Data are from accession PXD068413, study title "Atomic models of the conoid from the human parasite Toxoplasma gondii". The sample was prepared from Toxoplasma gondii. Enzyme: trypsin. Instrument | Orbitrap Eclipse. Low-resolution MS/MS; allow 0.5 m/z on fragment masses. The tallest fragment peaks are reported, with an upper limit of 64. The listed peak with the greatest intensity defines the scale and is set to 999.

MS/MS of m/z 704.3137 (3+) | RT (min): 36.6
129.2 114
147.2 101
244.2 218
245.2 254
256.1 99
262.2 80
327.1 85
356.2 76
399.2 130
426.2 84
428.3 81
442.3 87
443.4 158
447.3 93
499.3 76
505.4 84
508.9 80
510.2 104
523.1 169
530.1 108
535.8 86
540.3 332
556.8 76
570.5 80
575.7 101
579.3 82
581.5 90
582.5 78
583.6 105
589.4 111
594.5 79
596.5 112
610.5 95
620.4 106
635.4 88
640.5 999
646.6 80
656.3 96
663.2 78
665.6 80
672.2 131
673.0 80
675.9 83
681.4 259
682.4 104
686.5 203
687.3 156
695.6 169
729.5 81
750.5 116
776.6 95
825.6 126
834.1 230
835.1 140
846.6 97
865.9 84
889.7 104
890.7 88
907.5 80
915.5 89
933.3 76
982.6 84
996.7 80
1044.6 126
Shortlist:
1) RVWM[+15.9949]DPNEASDISM[+15.9949]ANSR, probability 99%
PTMs: oxidation on M4 and oxidation on M14; Elemental formula: C85H135N27O32S2; Calculated mass: 2109.9208 Da; Cleavages seen: 10 of 17; Protein match: Ribosomal protein RPL19 (RPL19, A0A125YMW1); Protein positions: 20-37; Organism: Toxoplasma gondii; Neutral mass: 2109.919 Da
Annotation: 681.4 (y6), 245.2 (y2-NH3), 244.2 (y2-H2O), 523.1 (b8++), 1044.6 (b8), 750.5 (b13-H2O++), 589.4 (b4), 682.4 (y6 isotope), 256.1 (b2), 447.3 (y4), 915.5 (b7), 442.3 (b3), 996.7 (y9), 262.2 (y2), 594.5 (y5), 663.2 (y6-H2O)